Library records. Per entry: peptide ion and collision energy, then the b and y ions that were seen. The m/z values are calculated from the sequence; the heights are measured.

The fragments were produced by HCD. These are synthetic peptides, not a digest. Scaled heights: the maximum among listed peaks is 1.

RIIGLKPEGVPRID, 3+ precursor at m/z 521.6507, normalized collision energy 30
(134.04 0.02) (y1);(247.13 0.02) (y2);(341.24 0.01) (b6^2);(383.28 0.03) (b3)
(389.77 0.10) (b7^2);(440.30 0.09) (b4);(441.74 1.00) (y8^2);(454.29 0.07) (b8^2)
(500.28 0.24) (y4);(505.79 0.07) (y9^2);(532.33 0.05) (b10^2);(553.38 0.46) (b5)
(599.35 0.03) (y5);(647.38 0.01) (y12^2);(656.37 0.32) (y6);(681.48 0.67) (b6)
(785.42 0.15) (y7);(882.47 0.35) (y8)

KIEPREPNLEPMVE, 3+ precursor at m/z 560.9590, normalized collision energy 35
(148.06 1.00) (y1);(242.19 0.05) (b2);(247.13 0.28) (y2);(371.23 0.06) (b3)
(475.22 0.02) (y4);(482.76 0.09) (b8^2);(539.31 0.16) (b9^2);(603.83 0.59) (b10^2)
(652.35 0.47) (b11^2);(717.87 0.19) (b12^2);(753.43 0.04) (b6);(767.41 0.04) (b13^2)
(964.52 0.04) (b8);(1077.61 0.02) (b9);(1206.65 0.12) (b10)

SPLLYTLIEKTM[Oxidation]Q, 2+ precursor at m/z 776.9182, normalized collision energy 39
(147.08 0.06) (y1);(185.09 0.59) (b2);(294.11 0.07) (y2);(298.18 1.00) (b3)
(395.16 0.10) (y3);(411.26 0.26) (b4);(523.25 0.19) (y4);(574.32 0.07) (b5)
(652.30 0.14) (y5);(675.37 0.02) (b6);(765.38 0.05) (y6);(878.47 0.02) (y7)
(979.51 0.02) (y8);(1142.58 0.03) (y9)

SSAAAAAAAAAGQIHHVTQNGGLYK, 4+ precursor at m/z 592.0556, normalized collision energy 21
(175.07 0.58) (b2);(246.11 0.21) (b3);(317.15 0.21) (b4);(388.18 0.11) (b5)
(565.30 0.11) (y16^3);(588.98 0.16) (y17^3);(601.29 0.05) (b8);(612.66 0.11) (y18^3)
(636.33 0.21) (y19^3);(660.01 0.37) (y20^3);(672.33 0.05) (b9);(683.69 0.58) (y21^3)
(707.37 0.53) (y22^3);(731.05 1.00) (y23^3);(760.06 0.05) (y24^3);(776.40 0.37) (y14^2)
(811.92 0.32) (y15^2);(847.44 0.26) (y16^2);(882.96 0.26) (y17^2);(918.48 0.16) (y18^2)
(954.00 0.11) (y19^2)

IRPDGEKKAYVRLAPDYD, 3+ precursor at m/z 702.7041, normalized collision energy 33
(134.04 0.16) (y1);(270.19 0.13) (b2);(297.11 0.21) (y2);(462.77 0.24) (b8^2)
(482.27 0.26) (b4);(498.29 0.29) (b9^2);(509.19 0.15) (y4);(539.29 0.05) (b5)
(579.82 0.05) (b10^2);(629.35 0.04) (b11^2);(655.84 0.04) (y11^2);(668.34 0.28) (b6)
(707.40 0.08) (b12^2);(719.89 0.08) (y12^2);(763.94 0.08) (b13^2);(796.43 0.34) (b7)
(799.46 0.31) (b14^2);(812.92 0.04) (y14^2);(849.41 0.07) (y7);(905.50 1.00) (b16^2)
(918.96 0.05) (y16^2);(948.48 0.09) (y8);(987.03 0.05) (b17^2);(1111.54 0.20) (y9)
(1182.58 0.30) (y10);(1310.67 0.05) (y11)

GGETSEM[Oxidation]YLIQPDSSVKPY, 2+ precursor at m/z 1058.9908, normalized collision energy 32
(115.05 0.05) (b2);(182.08 0.02) (y1);(244.09 0.11) (b3);(279.13 1.00) (y2)
(345.14 0.08) (b4);(407.23 0.63) (y3);(432.17 0.05) (b5);(506.30 0.04) (y4)
(561.22 0.07) (b6);(593.33 0.06) (y5);(680.36 0.15) (y6);(708.25 0.10) (b7)
(795.39 0.04) (y7);(871.31 0.12) (b8);(892.44 0.90) (y8);(984.40 0.19) (b9)
(1020.50 0.19) (y9);(1097.48 0.09) (b10);(1133.58 0.25) (y10);(1225.54 0.05) (b11)
(1246.67 0.15) (y11);(1409.73 0.10) (y12);(1556.77 0.03) (y13);(1772.84 0.01) (y15)

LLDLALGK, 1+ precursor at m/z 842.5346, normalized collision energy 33
(147.11 0.12) (y1);(204.13 0.52) (y2);(227.18 0.58) (b2);(317.22 0.58) (y3)
(342.20 0.27) (b3);(388.26 0.66) (y4);(455.29 0.45) (b4);(526.32 1.00) (b5)
(616.37 0.44) (y6);(639.41 0.08) (b6);(729.45 0.14) (y7)

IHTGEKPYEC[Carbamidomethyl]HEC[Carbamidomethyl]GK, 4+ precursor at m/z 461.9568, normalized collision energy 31
(147.11 0.08) (y1);(204.13 0.11) (y2);(251.15 0.75) (b2);(315.64 0.07) (y5^2)
(352.20 0.09) (b3);(364.16 0.22) (y3);(393.82 0.52) (y9^3);(395.65 0.18) (y6^2)
(409.22 0.04) (b4);(451.54 0.01) (b11^3);(460.17 0.06) (y7^2);(493.21 0.24) (y4)
(494.55 0.01) (b12^3);(498.54 0.13) (y12^3);(528.26 0.01) (b9^2);(532.23 0.65) (y13^3)
(538.26 0.17) (b5);(541.71 0.33) (y8^2);(566.90 0.06) (b14^3);(577.91 0.36) (y14^3)
(590.23 1.00) (y9^2);(630.27 0.15) (y5);(654.28 0.11) (y10^2);(666.36 0.04) (b6)
(718.80 0.02) (y11^2);(747.31 0.10) (y12^2);(790.30 0.13) (y6);(797.83 0.06) (y13^2)
(919.34 0.13) (y7);(1082.40 0.08) (y8);(1179.46 0.08) (y9)

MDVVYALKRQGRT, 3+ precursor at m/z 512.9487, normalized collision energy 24
(120.07 0.03) (y1);(247.07 0.52) (b2);(309.18 0.01) (y5^2);(346.14 0.30) (b3)
(373.23 0.02) (y6^2);(429.77 0.03) (y7^2);(445.21 0.06) (b4);(465.29 0.14) (y8^2)
(538.80 0.02) (b9^2);(546.82 0.89) (y9^2);(596.35 0.98) (y10^2);(645.89 0.93) (y11^2)
(703.40 1.00) (y12^2)

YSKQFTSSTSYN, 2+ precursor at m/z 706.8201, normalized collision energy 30
(133.06 1.00) (y1);(251.10 0.41) (b2);(296.12 0.81) (y2);(379.20 0.09) (b3)
(383.16 0.15) (y3);(484.20 0.08) (y4);(507.26 0.26) (b4);(571.24 0.05) (y5)
(654.32 0.25) (b5);(755.37 0.14) (b6);(759.32 0.07) (y7);(842.40 0.13) (b7)
(929.44 0.08) (b8);(1030.48 0.14) (b9);(1117.52 0.25) (b10);(1162.54 0.05) (y10)
(1249.57 0.06) (y11);(1280.58 0.06) (b11)